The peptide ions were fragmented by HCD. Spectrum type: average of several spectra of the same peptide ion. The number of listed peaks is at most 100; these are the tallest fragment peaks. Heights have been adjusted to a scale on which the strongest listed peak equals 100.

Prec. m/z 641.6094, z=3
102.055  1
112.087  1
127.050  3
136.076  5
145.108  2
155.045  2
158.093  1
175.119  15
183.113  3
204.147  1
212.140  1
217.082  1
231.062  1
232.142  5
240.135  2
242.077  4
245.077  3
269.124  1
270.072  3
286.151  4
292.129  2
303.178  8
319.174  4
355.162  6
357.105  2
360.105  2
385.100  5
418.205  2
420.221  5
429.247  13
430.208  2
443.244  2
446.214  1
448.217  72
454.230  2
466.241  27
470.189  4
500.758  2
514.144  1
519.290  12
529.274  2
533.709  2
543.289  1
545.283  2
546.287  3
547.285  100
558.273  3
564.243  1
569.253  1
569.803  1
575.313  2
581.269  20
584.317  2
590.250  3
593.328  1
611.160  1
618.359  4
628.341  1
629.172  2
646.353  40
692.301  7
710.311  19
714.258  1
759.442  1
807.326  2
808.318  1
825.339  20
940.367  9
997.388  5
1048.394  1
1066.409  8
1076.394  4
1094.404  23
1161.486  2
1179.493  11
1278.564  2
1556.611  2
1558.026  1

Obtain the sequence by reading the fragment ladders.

Taking the precursor at m/z 641.6094 with its charge of 3+, we get a neutral mass of 1921.806 Da.

Reading from the C-terminal end, the y series starts at water plus a proton (19.018):
y1 175.119: +156.101 = R
y2 303.178: +128.059 = Q
y3 466.241: +163.063 = Y
y4 581.269: +115.028 = D
y5 710.311: +129.042 = E
y6 825.339: +115.028 = D
y7 940.367: +115.028 = D
y8 997.388: +57.021 = G
Between the last y ion and the whole peptide (MH+): 925.43 = a stretch of undetermined residues

b fragments, read from the N-terminus, starting with one proton (1.007):
b1 232.142: +231.135 = S with the terminal +144.10
b2 319.174: +87.032 = S
b3 448.217: +129.043 = E
b4 547.285: +99.068 = V
b5 646.353: +99.068 = V
b6 759.442: +113.089 = L/I

b 759.442 plus y 997.388 differs from the neutral mass plus two protons by 166.99 = S(+79.97)

This spectrum was matched to (itraq4)-SSEVVLS(ph)GDDEDYQR, which has a computed mass of 1921.806 Da. These steps cannot tell L from I.

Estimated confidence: 99%
Peak assignments:
y(1) 175.119
y(2) 303.178
y(3) 466.241
y(4) 581.269
y(5) 710.311
y(6) 825.339
y(7) 940.367
y(8) 997.388
b(1) 232.142
b(2) 319.174
b(3) 448.217
b(4) 547.285
b(5) 646.353
b(6) 759.442
y(1)-NH3 158.093
y(2)-NH3 286.151
y(4)-NH3 564.243
y(5)-H2O 692.301
y(6)-H2O 807.326
y(6)-NH3 808.318
y(9)-H3PO4 1066.409
y(9)-H3PO4++ 533.709
y(10)-H3PO4 1179.493
y(10)-H3PO4++ 590.250
y(11)-H3PO4 1278.564
b(3)-H2O 430.208
b(4)-H2O 529.274
b(5)-H2O 628.341
a(1) 204.147
a(3) 420.221
a(4) 519.290
a(5) 618.359
internal SE 217.082
internal DD 231.062
internal DE 245.077
internal YQ 292.129
internal DDE 360.105
imm. E 102.055
imm. R-NH3 112.087
imm. Y 136.076
whole tag 145.108